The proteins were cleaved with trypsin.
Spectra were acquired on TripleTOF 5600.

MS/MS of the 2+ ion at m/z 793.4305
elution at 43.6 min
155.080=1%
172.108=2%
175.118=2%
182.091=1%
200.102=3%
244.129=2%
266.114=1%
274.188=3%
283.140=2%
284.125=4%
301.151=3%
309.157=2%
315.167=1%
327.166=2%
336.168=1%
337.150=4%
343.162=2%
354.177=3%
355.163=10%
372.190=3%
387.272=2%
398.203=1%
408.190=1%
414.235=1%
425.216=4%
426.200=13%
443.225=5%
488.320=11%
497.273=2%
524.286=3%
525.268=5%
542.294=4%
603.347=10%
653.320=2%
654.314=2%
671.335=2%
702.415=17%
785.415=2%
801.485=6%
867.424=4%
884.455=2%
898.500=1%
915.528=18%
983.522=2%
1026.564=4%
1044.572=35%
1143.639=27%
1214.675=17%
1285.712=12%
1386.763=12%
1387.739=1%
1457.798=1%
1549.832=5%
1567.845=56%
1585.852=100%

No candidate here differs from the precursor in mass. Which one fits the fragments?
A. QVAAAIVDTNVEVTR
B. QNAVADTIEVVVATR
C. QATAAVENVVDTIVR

C

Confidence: very high
Identified fragments: 175.118 -> y1; 274.188 -> y2; 387.272 -> y3; 488.320 -> y4; 603.347 -> y5; 702.415 -> y6; 801.485 -> y7; 915.528 -> y8; 1044.572 -> y9; 1143.639 -> y10; 1214.675 -> y11; 1285.712 -> y12; 1386.763 -> y13; 1457.798 -> y14; 200.102 -> b2; 301.151 -> b3; 372.190 -> b4; 443.225 -> b5; 542.294 -> b6; 671.335 -> b7; 884.455 -> b9; 983.522 -> b10; 898.500 -> y8-NH3; 1026.564 -> y9-H2O; 182.091 -> b2-H2O; 283.140 -> b3-H2O; 284.125 -> b3-NH3; 354.177 -> b4-H2O; 355.163 -> b4-NH3; 425.216 -> b5-H2O; 426.200 -> b5-NH3; 524.286 -> b6-H2O; 525.268 -> b6-NH3; 653.320 -> b7-H2O; 654.314 -> b7-NH3; 867.424 -> b9-NH3; 172.108 -> a2; 1585.852 -> p; 244.129 -> internal-ATA; 315.167 -> internal-ATAA; 343.162 -> internal-VEN